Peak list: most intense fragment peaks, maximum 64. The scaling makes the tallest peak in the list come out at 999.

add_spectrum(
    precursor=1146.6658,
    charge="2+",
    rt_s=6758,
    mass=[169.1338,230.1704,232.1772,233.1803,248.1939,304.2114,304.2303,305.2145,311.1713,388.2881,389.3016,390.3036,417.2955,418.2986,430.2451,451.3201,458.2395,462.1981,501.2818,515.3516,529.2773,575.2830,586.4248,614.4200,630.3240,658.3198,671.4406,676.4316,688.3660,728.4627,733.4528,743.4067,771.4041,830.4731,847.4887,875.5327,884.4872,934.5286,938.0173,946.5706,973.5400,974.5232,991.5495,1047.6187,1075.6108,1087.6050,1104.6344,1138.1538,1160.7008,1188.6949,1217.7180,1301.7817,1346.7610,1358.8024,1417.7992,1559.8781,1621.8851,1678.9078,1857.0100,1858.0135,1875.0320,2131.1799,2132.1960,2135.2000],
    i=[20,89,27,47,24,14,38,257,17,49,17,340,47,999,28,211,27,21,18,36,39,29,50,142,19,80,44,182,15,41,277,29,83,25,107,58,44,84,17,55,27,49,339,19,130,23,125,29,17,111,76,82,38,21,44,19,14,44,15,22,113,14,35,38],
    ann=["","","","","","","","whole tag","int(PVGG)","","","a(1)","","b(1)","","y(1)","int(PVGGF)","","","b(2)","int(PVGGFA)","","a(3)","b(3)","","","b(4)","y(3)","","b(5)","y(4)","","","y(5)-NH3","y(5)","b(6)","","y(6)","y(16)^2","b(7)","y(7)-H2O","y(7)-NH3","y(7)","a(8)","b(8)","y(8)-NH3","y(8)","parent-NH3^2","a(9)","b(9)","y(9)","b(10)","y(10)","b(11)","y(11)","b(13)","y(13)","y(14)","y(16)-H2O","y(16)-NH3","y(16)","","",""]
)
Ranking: {"[+304.2071]-LPVGGFAELIGSNGPQK[+304.2071]": 0.99}
PTMs: a TMTpro tag on the N-terminus and a TMTpro tag on K17 | Elemental formula: C92[13C]14H172N22[15N]4O29 | Share of listed intensity explained: 84% | Cleavages seen: 15 of 16 | Organism: Homo sapiens | Order taken from the database: P15-Q16

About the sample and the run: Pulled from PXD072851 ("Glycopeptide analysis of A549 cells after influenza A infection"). Recorded for this sample: organism: Homo sapiens; influenza A virus; strain: A549; material: cells; fraction: F14. Protease used: trypsin. The method of fragmentation was HCD.